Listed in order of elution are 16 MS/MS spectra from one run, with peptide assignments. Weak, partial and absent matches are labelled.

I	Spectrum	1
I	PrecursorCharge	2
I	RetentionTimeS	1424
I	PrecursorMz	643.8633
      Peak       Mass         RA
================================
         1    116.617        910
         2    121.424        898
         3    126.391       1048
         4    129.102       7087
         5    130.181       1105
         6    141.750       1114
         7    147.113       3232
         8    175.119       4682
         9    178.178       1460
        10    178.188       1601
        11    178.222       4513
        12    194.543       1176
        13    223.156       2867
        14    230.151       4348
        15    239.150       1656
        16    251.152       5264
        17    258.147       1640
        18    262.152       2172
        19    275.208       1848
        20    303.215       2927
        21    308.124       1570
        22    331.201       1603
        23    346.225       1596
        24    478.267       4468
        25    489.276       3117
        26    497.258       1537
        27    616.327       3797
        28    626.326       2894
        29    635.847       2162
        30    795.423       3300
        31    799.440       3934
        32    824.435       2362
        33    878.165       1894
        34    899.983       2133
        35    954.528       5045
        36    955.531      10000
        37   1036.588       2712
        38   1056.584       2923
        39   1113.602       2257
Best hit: HLLVHAPEDKK - very likely
Fragment ions: 129.10 is y1-H2O; 251.15 is b2; 616.33 is y5; 147.11 is y1; 223.16 is a2; 1036.59 is y9; 824.44 is y7; 275.21 is y2; 346.23 is b3-H2O

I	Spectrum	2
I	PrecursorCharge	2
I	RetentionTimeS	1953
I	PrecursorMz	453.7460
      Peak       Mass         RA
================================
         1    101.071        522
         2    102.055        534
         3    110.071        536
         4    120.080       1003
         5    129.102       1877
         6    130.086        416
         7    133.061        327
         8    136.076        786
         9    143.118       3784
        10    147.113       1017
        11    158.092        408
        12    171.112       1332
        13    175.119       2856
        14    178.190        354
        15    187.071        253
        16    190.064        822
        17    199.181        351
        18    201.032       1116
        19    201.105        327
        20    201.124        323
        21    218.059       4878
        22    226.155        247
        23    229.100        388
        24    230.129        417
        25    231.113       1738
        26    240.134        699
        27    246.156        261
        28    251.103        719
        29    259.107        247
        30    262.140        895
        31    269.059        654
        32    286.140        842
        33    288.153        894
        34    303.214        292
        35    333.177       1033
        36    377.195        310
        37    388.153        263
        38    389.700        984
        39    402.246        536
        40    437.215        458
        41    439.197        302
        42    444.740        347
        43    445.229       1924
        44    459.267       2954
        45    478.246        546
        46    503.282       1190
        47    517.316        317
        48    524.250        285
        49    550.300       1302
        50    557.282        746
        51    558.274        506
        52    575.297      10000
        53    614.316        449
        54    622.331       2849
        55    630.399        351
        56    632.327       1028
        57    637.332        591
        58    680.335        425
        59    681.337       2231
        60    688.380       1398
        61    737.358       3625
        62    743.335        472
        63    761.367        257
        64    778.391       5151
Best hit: KPMLFDR - near certain
Fragment ions: 778.39 is y6; 175.12 is y1; 681.34 is y5; 550.30 is y4; 120.08 is immonium F; 389.70 is y6 2+; 437.22 is y3; 158.09 is y1-NH3; 444.74 is precursor-H2O 2+; 761.37 is y6-NH3; 226.16 is b2
Probable co-eluting peptide: GC[Carbamidomethyl]IPTMAR, charge 2, m/z 453.22; its peaks: 218.06 is b2; 246.16 is y2; 377.20 is y3; 478.25 is y4; 575.30 is y5; 688.38 is y6

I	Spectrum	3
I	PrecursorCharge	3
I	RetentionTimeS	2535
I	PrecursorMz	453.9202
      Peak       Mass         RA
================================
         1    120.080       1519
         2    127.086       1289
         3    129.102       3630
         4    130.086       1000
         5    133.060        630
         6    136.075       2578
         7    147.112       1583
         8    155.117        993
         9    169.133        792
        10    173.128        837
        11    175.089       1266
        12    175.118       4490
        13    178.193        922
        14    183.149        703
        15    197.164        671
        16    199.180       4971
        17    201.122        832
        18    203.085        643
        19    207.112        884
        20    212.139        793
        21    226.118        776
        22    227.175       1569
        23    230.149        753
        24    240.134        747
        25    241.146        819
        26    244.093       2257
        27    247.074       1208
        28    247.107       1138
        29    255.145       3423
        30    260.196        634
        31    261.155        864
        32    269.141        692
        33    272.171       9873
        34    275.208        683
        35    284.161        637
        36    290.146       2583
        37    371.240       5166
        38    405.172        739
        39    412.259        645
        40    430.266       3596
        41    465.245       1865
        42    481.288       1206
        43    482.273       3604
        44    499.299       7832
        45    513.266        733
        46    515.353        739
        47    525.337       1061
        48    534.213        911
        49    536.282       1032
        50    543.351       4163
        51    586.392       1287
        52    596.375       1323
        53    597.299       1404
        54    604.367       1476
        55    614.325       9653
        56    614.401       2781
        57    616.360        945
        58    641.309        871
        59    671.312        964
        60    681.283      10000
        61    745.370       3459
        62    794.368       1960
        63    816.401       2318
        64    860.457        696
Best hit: no confident match
Part of the spectrum fits: KTTVLAMDQVPR, charge 3, m/z 453.59; its peaks: 175.12 is y1; 230.15 is b2; 272.17 is y2; 371.24 is y3; 430.27 is b4; 499.30 is y4; 543.35 is b5; 614.33 is y5; 745.37 is y6; 816.40 is y7; 860.46 is b8

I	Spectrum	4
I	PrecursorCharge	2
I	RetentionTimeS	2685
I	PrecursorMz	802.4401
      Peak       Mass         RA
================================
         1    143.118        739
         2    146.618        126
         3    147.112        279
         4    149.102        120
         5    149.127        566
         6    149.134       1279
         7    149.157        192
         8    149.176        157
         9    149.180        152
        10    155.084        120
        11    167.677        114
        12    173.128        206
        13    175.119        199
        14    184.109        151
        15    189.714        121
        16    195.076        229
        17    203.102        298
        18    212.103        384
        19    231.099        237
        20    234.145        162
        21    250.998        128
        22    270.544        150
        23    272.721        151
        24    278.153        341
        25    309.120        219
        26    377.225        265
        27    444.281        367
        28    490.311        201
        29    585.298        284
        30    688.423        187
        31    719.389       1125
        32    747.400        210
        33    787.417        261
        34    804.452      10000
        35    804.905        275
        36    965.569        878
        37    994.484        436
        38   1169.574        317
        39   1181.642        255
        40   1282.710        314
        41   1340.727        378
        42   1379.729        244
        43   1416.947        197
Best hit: none found

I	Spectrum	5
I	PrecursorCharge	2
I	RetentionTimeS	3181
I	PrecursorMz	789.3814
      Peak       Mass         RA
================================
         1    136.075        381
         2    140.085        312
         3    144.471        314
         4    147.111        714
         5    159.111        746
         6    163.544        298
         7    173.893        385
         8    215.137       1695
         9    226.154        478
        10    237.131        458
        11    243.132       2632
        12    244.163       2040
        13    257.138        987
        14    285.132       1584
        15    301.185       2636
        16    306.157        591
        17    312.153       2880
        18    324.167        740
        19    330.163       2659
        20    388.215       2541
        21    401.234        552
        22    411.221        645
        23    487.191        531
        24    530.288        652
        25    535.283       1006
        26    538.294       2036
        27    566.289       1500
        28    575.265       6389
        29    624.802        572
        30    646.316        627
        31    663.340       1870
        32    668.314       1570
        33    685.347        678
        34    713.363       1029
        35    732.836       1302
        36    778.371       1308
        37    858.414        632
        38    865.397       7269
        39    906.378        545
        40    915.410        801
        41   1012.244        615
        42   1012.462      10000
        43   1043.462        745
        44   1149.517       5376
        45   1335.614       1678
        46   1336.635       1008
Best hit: IESVHFSDQFSGPK - near certain
Fragment ions: 1012.46 is y9; 865.40 is y8; 575.27 is y10 2+; 1149.52 is y10; 312.15 is b3-H2O; 330.16 is b3; 301.19 is y3; 243.13 is b2; 388.22 is y4; 244.16 is y2; 538.29 is a5; 663.34 is y6; 215.14 is a2; 1335.61 is y12; 285.13 is int(HF); 668.31 is y12 2+; 566.29 is b5; 778.37 is y7; 732.84 is y13 2+; 713.36 is b6; 535.28 is y5; 257.14 is int(HF-CO); 915.41 is b8; 1043.46 is b9; 147.11 is y1; 411.22 is b4-H2O; 646.32 is y6-NH3; 624.80 is y11 2+; 487.19 is int(HFSD); 226.15 is y2-H2O; 237.13 is int(VH)

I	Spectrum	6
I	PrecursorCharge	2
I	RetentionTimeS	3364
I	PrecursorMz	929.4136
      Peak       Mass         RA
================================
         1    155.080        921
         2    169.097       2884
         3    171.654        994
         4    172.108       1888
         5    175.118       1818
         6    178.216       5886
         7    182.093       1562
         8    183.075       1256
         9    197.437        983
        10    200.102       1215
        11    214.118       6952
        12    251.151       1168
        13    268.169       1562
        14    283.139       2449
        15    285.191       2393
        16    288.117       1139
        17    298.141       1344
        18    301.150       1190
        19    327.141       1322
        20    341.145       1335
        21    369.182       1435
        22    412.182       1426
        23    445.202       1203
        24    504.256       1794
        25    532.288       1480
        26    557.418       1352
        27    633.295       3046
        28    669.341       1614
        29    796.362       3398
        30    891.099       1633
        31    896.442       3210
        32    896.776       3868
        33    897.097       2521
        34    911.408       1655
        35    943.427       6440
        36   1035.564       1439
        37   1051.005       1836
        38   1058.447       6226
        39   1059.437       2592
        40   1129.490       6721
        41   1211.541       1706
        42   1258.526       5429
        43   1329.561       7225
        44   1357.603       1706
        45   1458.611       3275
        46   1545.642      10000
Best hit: AAAVSEAEADFYEQNSR - near certain
Fragment ions: 1545.64 is y13; 1329.56 is y11; 214.12 is b3; 1129.49 is y9; 943.43 is y7; 1058.45 is y8; 1258.53 is y10; 796.36 is y6; 1458.61 is y12; 633.30 is y5; 175.12 is y1; 504.26 is y4; 288.12 is int(SEA)

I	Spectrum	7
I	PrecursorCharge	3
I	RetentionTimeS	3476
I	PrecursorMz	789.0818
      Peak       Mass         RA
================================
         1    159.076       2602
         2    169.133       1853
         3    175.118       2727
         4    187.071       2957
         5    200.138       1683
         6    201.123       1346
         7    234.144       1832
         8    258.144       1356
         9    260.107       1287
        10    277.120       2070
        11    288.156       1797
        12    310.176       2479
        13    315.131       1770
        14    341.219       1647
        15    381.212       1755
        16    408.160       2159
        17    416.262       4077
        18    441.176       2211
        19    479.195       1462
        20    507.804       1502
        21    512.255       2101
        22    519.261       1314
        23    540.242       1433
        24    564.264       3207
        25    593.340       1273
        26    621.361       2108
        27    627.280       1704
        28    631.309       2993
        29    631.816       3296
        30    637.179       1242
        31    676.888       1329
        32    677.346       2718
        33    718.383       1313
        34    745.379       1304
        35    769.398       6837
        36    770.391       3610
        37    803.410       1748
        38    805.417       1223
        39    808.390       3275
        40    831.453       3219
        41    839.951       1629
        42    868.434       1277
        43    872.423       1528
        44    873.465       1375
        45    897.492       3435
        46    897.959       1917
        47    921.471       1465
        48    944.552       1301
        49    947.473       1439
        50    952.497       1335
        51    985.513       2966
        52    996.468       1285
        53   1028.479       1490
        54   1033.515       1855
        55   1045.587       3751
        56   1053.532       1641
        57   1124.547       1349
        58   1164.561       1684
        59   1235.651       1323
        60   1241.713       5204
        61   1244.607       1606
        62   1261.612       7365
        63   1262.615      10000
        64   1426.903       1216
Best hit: SSHEVSLQAGQPVTILEAQDKK - very likely
Fragment ions: 1241.71 is y11; 1045.59 is y9; 831.45 is y7; 441.18 is b4; 621.36 is y11 2+; 627.28 is b6; 540.24 is b5; 1124.55 is b11; 718.38 is y6; 944.55 is y8; 996.47 is b10

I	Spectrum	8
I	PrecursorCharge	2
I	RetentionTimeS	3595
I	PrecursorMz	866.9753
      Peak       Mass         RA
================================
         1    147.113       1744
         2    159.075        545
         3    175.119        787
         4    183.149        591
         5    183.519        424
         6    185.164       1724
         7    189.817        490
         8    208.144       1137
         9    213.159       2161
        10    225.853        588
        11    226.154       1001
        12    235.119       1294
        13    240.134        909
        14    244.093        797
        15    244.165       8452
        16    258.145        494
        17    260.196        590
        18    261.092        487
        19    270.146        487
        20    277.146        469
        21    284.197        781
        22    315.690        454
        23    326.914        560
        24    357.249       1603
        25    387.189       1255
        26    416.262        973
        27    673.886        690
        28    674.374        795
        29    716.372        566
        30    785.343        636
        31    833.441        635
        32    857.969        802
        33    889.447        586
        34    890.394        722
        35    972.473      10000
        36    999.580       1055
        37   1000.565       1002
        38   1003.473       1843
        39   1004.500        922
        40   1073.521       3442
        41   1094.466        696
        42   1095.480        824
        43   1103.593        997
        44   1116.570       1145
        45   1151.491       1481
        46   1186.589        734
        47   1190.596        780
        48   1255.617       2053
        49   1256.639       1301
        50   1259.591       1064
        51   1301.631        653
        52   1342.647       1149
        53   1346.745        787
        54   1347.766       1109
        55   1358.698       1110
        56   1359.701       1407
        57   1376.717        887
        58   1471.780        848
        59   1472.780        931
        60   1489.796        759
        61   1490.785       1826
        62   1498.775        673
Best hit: EKEPHLVEEVSVLPK - near certain
Fragment ions: 244.17 is y2; 1073.52 is b9-H2O; 147.11 is y1; 357.25 is y3; 1359.70 is b12-NH3; 387.19 is b3; 1358.70 is b12-H2O; 999.58 is y9; 226.15 is y2-H2O; 1472.78 is b13-NH3; 240.13 is b2-H2O; 1376.72 is b12; 1471.78 is b13-H2O; 857.97 is precursor-H2O 2+; 1346.75 is y12; 1190.60 is b10; 1489.80 is b13; 673.89 is y12 2+; 833.44 is b7; 716.37 is b6-H2O; 258.15 is b2

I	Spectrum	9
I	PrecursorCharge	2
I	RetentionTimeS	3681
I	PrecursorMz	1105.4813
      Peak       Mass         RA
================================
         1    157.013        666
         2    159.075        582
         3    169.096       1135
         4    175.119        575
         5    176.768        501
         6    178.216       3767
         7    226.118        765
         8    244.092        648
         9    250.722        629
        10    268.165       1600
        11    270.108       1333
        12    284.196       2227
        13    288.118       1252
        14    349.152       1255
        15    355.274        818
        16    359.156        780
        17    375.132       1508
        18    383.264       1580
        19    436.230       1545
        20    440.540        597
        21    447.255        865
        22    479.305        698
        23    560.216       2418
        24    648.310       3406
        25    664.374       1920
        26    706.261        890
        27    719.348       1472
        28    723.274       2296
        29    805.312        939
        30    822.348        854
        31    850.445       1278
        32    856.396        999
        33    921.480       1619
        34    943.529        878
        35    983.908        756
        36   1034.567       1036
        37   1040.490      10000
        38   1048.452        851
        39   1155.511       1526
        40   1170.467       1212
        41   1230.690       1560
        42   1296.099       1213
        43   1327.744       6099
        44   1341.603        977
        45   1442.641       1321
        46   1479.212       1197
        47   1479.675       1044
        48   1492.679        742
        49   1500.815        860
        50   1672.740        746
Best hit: DKYMTETWDPSHAPDNFR - near certain
Fragment ions: 1040.49 is y9; 648.31 is y5; 436.23 is y3; 1155.51 is y10; 719.35 is y6; 1442.64 is y12; 1170.47 is b9; 856.40 is y7; 1341.60 is y11; 226.12 is b2-H2O; 983.91 is y16 2+; 1672.74 is y14; 175.12 is y1

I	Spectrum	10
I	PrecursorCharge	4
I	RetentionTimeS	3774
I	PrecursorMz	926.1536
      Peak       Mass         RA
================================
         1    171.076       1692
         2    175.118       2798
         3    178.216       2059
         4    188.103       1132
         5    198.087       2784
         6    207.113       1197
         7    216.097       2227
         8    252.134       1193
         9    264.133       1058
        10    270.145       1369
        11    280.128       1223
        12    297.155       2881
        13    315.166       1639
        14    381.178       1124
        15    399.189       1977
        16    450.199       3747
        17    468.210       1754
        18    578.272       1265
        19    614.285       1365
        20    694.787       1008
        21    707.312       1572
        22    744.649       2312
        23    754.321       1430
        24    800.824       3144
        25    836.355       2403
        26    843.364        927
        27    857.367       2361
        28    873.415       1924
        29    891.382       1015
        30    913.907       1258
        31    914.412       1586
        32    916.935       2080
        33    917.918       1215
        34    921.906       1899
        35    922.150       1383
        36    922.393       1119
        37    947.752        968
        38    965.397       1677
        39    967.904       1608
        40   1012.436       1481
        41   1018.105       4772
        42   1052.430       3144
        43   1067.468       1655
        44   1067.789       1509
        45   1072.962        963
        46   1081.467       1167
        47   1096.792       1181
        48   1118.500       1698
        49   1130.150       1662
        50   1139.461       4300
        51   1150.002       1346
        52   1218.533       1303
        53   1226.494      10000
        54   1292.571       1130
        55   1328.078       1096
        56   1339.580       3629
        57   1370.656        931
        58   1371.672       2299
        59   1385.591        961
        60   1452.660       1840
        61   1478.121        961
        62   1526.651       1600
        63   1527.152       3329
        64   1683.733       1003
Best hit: QSVTSFPDADAFHHQVHDDDLLSSSEEEC[Carbamidomethyl]KDR - near certain
Fragment ions: 1226.49 is y10; 1018.11 is y26 3+; 1139.46 is y9; 1339.58 is y11; 1527.15 is y26 2+ iso1; 1052.43 is y8; 297.16 is b3-H2O; 175.12 is y1; 198.09 is b2-H2O; 836.36 is y6; 216.10 is b2; 399.19 is b4-NH3; 921.91 is precursor-NH3 4+; 1452.66 is y12; 965.40 is y7; 315.17 is b3; 967.90 is y16 2+; 1526.65 is y26 2+; 707.31 is y5; 922.15 is precursor-NH3 4+ iso1; 1150.00 is y19 2+; 1218.53 is y20 2+; 578.27 is y4; 1081.47 is y18 2+; 188.10 is a2; 922.39 is precursor-NH3 4+ iso2; 1072.96 is y18-NH3 2+; 1478.12 is y25 2+

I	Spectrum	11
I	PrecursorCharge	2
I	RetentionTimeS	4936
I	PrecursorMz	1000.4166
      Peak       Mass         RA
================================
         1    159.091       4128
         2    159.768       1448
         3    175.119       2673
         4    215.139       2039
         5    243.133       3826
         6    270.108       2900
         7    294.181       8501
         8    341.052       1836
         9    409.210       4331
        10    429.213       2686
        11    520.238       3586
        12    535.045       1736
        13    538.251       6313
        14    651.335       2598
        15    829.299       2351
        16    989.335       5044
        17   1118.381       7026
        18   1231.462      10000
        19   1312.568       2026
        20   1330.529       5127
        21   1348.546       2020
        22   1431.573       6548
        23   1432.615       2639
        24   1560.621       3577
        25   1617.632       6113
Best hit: DGPLGETVLEC[Carbamidomethyl]YNC[Carbamidomethyl]GC[Carbamidomethyl]R - near certain
Fragment ions: 1231.46 is y9; 1118.38 is y8; 1431.57 is y11; 1617.63 is y13; 1330.53 is y10; 989.34 is y7; 243.13 is int(LE); 1560.62 is y12; 270.11 is b3; 175.12 is y1; 829.30 is y6; 215.14 is int(LE-CO)

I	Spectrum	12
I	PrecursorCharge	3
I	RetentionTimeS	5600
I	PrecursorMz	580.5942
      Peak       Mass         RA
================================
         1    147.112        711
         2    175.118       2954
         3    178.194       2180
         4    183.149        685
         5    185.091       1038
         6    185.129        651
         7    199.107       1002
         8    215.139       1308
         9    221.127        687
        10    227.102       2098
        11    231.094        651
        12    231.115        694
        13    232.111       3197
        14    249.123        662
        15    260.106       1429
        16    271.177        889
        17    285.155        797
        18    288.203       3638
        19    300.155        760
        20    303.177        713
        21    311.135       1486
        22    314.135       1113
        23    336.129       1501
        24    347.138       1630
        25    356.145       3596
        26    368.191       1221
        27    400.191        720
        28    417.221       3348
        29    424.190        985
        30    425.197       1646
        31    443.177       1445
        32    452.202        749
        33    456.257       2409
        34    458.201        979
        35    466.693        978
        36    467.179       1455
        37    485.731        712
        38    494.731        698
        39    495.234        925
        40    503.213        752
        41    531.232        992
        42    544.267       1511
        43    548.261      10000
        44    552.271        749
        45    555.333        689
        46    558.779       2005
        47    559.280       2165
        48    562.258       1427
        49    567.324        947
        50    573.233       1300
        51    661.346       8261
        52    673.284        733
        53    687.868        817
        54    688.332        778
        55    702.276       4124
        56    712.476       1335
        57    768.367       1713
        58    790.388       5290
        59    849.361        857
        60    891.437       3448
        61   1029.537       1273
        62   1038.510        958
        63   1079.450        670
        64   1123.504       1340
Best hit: C[Carbamidomethyl]VSPEEFTEIMNQR - near certain
Fragment ions: 548.26 is y4; 661.35 is y5; 790.39 is y6; 702.28 is b6; 356.15 is int(PEE); 891.44 is y7; 417.22 is y3; 232.11 is a2; 175.12 is y1; 227.10 is int(PE); 347.14 is b3; 443.18 is int(SPEE); 260.11 is b2; 573.23 is b5; 314.14 is int(SPE); 185.09 is int(SP); 199.11 is int(PE-CO); 531.23 is y4-NH3; 1038.51 is y8; 503.21 is int(PEEF); 400.19 is y3-NH3; 303.18 is y2; 221.13 is int(FT-CO); 249.12 is int(FT)

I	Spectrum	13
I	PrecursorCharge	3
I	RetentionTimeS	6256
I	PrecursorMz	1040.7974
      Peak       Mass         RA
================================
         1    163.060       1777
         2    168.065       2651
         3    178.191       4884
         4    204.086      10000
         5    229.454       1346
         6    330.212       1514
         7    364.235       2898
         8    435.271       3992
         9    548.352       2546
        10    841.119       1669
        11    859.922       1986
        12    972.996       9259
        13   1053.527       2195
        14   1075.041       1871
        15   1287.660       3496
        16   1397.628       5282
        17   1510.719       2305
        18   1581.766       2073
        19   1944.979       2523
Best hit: not identified

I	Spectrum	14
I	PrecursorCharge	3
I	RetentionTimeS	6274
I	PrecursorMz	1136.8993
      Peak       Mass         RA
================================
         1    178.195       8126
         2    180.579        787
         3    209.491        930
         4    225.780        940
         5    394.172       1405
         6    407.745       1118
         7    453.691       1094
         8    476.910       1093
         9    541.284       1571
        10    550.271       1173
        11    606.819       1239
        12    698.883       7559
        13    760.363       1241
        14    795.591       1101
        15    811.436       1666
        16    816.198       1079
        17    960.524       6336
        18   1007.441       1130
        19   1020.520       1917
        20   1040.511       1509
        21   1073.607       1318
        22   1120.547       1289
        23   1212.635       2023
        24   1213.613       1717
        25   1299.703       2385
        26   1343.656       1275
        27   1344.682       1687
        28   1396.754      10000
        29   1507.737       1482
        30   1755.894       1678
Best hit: QRQEGIVSNSIMYFTEEPPELPANSPHPLK - very likely
Fragment ions: 1396.75 is y13; 698.88 is y13 2+; 960.52 is y9; 1299.70 is y12; 1212.64 is b11; 1755.89 is y16; 811.44 is b7; 1073.61 is y10; 1343.66 is b12; 606.82 is b11 2+; 550.27 is b10 2+

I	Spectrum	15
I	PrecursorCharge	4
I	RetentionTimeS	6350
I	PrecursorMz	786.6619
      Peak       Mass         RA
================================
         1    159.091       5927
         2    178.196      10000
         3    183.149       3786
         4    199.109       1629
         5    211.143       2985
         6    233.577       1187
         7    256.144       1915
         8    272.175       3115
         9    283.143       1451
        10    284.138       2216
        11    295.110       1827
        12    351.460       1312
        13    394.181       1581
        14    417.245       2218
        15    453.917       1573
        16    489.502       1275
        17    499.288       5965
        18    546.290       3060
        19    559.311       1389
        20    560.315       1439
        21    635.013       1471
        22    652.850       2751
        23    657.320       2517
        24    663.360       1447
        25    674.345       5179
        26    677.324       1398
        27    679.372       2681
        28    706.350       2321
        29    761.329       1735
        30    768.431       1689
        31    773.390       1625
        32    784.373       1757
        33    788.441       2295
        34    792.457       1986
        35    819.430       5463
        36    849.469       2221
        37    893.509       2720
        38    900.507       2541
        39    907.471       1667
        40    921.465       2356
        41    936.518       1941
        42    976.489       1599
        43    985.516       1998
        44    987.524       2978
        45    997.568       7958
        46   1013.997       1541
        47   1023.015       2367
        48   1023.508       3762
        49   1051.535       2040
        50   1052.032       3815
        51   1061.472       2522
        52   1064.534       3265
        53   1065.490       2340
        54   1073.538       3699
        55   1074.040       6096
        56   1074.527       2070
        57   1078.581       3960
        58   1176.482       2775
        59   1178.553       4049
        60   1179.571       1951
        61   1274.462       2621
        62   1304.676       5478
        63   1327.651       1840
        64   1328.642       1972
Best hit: no reliable match
Part of the spectrum fits: TPLQHELPAWSERPPTFGTPLLQEAQAK, charge 4, m/z 786.41; its peaks: 199.11 is b2; 417.25 is y4; 546.29 is y5; 674.35 is y6; 706.35 is b6; 819.43 is b7; 987.52 is b9; 997.57 is y9

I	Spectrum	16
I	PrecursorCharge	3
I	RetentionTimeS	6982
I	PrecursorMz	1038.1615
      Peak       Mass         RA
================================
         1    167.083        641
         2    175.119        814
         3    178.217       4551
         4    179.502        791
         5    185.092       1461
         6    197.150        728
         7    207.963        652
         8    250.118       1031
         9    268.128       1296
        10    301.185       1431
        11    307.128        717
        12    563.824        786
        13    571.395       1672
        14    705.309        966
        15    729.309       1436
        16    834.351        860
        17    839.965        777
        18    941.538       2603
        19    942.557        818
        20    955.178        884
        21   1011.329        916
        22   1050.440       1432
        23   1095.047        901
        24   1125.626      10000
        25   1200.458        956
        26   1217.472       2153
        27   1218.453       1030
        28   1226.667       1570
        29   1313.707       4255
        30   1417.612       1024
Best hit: DPSSNDINGGMEPTPSTVSTPSPSADLLGLR - very likely
Fragment ions: 1125.63 is y11; 1313.71 is y13; 941.54 is y9; 1217.47 is b12; 571.40 is y5; 1226.67 is y12; 185.09 is a2; 729.31 is b7; 1200.46 is b12-NH3; 175.12 is y1

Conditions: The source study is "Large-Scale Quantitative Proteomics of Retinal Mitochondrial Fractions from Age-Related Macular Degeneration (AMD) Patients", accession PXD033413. Taxonomy: Homo sapiens. Experimental condition: material: retinal pigment epithelium, organelle-enriched fraction; clinical group: early AMD (Minnesota Grading System stage 2). The enzyme used for digestion was trypsin. Spectrometer: Orbitrap Fusion Lumos.